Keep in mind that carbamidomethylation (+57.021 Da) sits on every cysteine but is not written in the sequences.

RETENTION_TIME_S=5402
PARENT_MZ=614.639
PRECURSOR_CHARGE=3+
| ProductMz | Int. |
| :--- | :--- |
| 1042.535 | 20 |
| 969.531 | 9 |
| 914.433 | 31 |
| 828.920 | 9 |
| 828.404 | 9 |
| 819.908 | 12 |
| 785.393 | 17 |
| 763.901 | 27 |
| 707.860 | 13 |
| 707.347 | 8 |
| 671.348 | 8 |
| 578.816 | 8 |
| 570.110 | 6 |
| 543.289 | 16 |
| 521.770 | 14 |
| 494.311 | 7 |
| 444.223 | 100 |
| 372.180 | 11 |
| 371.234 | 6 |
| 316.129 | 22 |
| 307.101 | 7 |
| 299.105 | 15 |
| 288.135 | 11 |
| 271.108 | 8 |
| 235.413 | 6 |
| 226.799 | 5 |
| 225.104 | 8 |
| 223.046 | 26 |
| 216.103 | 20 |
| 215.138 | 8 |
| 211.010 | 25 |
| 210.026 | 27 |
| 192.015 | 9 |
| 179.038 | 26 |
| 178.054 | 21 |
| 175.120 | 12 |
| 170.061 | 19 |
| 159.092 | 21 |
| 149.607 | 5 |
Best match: WEIEELKENQVPGDR (confidence 99%)
Chemical formula: C80H124N22O28
Share of listed intensity explained: 54%
Bond coverage: 10 of 14
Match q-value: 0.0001
Protein: Calmegin (CLGN, O14967)
Protein's organism: Homo sapiens
Measured neutral mass: 1840.895 Da
Labelled peaks: 159.09 imm. W | 175.12 y1 | 288.14 a2 | 316.13 b2 | 372.18 internal EIE | 444.22 y4 | 521.77 y9++ | 543.29 y5 | 671.35 y6 | 707.35 y12++ | 763.90 y13++ | 785.39 y7 | 819.91 y14-NH3++ | 828.40 y14++ | 914.43 y8 | 1042.54 y9

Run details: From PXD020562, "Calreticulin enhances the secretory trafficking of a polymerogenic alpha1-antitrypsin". The analysed material came from Homo sapiens. The sample: strain: Huh7.5; material: hepatoma cells; treatment: transfected with eYFP-ATZ; extract: GFP-Trap pull-down of eYFP-ATZ. Proteins were proteolysed with trypsin. The method of fragmentation was HCD.